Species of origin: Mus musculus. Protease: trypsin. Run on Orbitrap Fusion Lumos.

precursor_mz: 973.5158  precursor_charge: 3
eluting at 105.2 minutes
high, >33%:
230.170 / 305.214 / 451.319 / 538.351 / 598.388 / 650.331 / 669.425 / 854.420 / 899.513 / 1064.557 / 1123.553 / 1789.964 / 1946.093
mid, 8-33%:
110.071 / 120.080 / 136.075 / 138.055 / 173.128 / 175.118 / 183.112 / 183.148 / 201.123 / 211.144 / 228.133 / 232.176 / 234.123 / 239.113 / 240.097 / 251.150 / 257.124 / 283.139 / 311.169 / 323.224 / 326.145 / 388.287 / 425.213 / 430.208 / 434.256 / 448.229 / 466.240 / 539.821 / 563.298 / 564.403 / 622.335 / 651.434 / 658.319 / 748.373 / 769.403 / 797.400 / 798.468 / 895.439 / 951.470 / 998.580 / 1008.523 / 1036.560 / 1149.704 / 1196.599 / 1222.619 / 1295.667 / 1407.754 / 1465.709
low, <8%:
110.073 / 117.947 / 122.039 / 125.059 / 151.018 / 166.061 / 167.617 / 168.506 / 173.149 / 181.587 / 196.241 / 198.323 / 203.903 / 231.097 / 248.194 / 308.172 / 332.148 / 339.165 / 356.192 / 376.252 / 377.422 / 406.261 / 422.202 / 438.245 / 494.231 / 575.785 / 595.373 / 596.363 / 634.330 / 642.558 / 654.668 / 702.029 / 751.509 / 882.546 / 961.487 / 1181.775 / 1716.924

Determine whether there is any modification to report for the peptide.
Yes. On the peptide: a TMTpro tag on K26.

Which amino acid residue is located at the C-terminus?
Lysine (K)

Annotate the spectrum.
451.32 [y1 +K(tmtpro)], 598.39 [y2 +F], 669.43 [y3 +A], 798.47 [y4 +E], 899.51 [y5 +T], 998.58 [y6 +V], 251.15 [b2 +LH], 308.17 [b3 +G], 466.24 [b5 +GT], 563.30 [b6 +P], 634.33 [b7 +A], 748.37 [b8 +N], 895.44 [b9 +F], 448.23 [b9++], 1008.52 [b10 +L], 1123.55 [b11 +D], 1222.62 [b12 +V], 438.25 [a5], 283.14 [int PAN], 356.19 [int VQQ], 430.21 [int PANF], 658.32 [int PANFLD], 110.07 [immonium H], 120.08 [immonium F], 305.21 [cleaved tag]

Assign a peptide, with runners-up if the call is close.
  LHGGTPANFLDVGGGATVQQVTEAFK(tmtpro): high

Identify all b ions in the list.
b2, b3, b5, b6, b7, b8, b9, b10, b11 and b12.

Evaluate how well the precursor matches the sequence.
The deviation from the calculated m/z of 973.5159 is -0.1 ppm.

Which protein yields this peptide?
Succinate--CoA ligase [ADP-forming] subunit beta, mitochondrial (Sucla2, Q9Z2I9), residues 337 to 362.